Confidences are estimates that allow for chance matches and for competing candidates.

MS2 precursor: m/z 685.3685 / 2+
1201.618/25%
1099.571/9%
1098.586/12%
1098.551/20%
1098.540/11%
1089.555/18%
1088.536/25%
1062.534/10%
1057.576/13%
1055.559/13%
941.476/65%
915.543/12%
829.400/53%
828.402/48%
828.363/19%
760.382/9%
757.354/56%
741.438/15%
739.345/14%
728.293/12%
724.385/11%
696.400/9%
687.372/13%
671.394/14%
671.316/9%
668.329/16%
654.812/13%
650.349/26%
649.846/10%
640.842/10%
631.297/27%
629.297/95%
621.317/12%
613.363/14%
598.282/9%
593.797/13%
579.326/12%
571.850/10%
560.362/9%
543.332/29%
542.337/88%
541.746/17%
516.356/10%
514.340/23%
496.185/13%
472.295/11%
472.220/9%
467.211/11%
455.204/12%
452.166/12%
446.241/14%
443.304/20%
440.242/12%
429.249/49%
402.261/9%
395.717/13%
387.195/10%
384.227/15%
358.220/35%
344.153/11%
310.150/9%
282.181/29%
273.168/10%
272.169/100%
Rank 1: APLFIAQGANDPR
Reliability: very strong, 99%
Modifications: none
Explained intensity: 51%
Bonds covered: 9 of 12
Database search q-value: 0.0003
Residues whose order the peaks leave open: G8-N10, P12-R13
Identified fragments:
y2 272.17
b3 282.18
y3 387.20
b4 429.25
a5 514.34
b5 542.34
b6 613.36
y6 629.30
y12-H2O^2 640.84
y12^2 649.85
y7-H2O 739.35
b7 741.44
y7 757.35
y8 828.40
y9 941.48
y10 1088.54
b11 1098.55
y11 1201.62

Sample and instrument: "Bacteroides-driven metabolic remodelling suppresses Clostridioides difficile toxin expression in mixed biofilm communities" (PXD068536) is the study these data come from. Species: Phocaeicola dorei CL02T00C15. The study asks how Bacteroides species change Clostridioides difficile toxin expression in mixed biofilms. Proteomics compares Phocaeicola (Bacteroides) dorei biofilms grown alone with biofilms co-cultured with C. difficile, three biological replicates each. The sample: strain: CL02T00C15; medium: SAB+ broth. The proteins had been digested by trypsin. Spectra were acquired on timsTOF Pro.